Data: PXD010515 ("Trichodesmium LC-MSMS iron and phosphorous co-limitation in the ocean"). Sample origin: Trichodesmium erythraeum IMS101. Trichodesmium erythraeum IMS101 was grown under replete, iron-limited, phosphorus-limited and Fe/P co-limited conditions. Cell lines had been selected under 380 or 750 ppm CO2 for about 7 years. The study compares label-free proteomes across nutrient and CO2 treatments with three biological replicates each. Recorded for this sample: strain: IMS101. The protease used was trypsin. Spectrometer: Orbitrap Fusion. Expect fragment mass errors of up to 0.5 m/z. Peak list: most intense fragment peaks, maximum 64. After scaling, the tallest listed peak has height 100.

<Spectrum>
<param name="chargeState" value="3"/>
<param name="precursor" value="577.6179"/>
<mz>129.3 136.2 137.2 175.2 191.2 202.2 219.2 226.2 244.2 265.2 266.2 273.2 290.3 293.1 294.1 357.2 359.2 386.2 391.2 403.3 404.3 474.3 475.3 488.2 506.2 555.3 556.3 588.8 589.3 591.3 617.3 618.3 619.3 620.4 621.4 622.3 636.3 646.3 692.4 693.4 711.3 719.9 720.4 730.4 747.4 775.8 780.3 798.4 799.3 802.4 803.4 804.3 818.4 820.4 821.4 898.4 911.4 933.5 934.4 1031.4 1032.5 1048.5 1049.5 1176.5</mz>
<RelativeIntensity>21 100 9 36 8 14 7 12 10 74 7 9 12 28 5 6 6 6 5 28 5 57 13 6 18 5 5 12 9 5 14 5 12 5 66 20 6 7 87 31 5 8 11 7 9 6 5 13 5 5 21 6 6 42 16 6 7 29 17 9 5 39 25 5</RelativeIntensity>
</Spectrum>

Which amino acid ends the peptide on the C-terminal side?
Arginine, written R.

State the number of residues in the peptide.
It has 14 residues.

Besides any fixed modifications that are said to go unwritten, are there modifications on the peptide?
No, none.

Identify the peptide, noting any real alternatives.
YEFDKDLQAFALDR 99%

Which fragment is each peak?
y1 175.2, y2 290.3, y3 403.3, y3++ 202.2, y4 474.3, y5 621.4, y6 692.4, y7 820.4, y8 933.5, y9 1048.5, y10 1176.5, y10++ 588.8, y11++ 646.3, y12++ 719.9, b2 293.1, b4 555.3, b6 798.4, b7 911.4, y2-NH3 273.2, y3-NH3 386.2, y7-H2O 802.4, y7-NH3 803.4, b6-H2O 780.3, a2 265.2, immonium Y 136.2, y3 M+1 404.3, y4 M+1 475.3, y5 M+1 622.3, y6 M+1 693.4, b6 M+1 799.3, y7-NH3 M+1 804.3, y7 M+1 821.4, y8 M+1 934.4, y9 M+1 1049.5

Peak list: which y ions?
y1, y2, y3, y4, y5, y6, y7, y8, y9, y10, y11 and y12.

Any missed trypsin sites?
It contains 1, located after K5.